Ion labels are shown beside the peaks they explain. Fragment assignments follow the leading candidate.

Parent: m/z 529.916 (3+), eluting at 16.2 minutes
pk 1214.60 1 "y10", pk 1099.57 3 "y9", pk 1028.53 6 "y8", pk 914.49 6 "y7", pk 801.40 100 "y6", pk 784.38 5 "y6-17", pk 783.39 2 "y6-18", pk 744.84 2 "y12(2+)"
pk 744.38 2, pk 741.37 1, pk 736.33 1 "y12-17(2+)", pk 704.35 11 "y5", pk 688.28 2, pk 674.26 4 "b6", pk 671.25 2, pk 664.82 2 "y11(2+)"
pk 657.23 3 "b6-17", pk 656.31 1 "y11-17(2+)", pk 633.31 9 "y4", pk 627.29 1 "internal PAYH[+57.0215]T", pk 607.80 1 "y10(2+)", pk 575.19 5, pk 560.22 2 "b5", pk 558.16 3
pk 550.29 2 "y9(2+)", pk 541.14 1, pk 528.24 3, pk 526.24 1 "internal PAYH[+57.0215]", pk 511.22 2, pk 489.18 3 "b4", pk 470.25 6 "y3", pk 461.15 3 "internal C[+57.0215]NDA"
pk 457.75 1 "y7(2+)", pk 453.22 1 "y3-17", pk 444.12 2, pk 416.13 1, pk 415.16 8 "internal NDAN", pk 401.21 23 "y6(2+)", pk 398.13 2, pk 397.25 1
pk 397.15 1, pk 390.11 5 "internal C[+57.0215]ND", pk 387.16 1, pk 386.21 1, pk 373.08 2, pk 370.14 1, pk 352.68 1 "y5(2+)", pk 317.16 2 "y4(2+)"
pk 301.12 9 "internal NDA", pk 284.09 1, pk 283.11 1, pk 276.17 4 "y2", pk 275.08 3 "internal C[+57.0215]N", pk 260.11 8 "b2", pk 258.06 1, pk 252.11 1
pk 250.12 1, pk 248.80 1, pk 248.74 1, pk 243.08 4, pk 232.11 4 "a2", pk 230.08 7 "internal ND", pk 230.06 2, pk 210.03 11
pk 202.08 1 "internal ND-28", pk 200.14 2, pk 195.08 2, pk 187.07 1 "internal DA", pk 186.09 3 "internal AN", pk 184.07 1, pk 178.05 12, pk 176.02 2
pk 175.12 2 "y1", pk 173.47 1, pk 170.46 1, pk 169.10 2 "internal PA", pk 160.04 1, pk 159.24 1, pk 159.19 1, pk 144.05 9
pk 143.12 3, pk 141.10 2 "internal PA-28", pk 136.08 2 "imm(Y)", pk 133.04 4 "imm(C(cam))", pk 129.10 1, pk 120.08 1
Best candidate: VC[+57.0215]NDANIPAYH[+57.0215]TR
P(correct): 90%
Could also be: none
Modified residues: carbamidomethylation on C2 and carbamidomethylation on H11
Chemical formula: C66H102N22O22S
Explained intensity: 73%
Cleavages seen: 12 of 12
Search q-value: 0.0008
Protein match: Glutamate-1-semialdehyde 2,1-aminomutase (hemL, Q1Q3G1)
Position in protein: 367-379
Species: Kuenenia stuttgartiensis

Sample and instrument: Sampled organism(s): Candidatus Kuenenia stuttgartensis. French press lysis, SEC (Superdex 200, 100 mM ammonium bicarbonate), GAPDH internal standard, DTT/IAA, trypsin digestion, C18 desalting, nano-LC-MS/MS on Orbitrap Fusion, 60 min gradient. Proteins were cut into peptides with trypsin. Acquired on Orbitrap Fusion with HCD.